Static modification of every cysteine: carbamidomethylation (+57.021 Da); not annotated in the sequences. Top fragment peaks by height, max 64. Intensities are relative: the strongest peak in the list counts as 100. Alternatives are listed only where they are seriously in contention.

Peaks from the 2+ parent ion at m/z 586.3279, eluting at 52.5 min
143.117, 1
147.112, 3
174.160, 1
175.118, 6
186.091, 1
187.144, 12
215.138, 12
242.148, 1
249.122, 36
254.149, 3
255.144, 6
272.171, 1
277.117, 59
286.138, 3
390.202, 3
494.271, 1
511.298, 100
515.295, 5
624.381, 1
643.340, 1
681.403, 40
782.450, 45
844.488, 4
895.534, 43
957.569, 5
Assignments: 175.118 [y(1)]; 272.171 [y(2)]; 511.298 [y(5)]; 624.381 [y(6)]; 681.403 [y(7)]; 782.450 [y(8)]; 895.534 [y(9)]; 277.117 [b(2)]; 390.202 [b(3)]; 255.144 [y(2)-NH3]; 494.271 [y(5)-NH3]; 643.340 [b(6)-H2O]; 249.122 [a(2)]; 187.144 [int. LT-CO]; 215.138 [int. LT]; 242.148 [int. GIA]
Proposed peptide: FELTGIAPAPR
Reliability: 0.99
Modifications: none
Monoisotopic mass: 1170.6397 Da
Observed mass: 1170.641 Da
Cleavage: one end was not made by the enzyme
Order not fixed by the main ion series: F1-E2, A7-A9

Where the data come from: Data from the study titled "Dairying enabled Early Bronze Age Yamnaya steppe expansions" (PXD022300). The sample: organism: Homo sapiens; material: dental calculus (ancient). The digesting enzyme was trypsin. Instrument of acquisition: Q Exactive HF.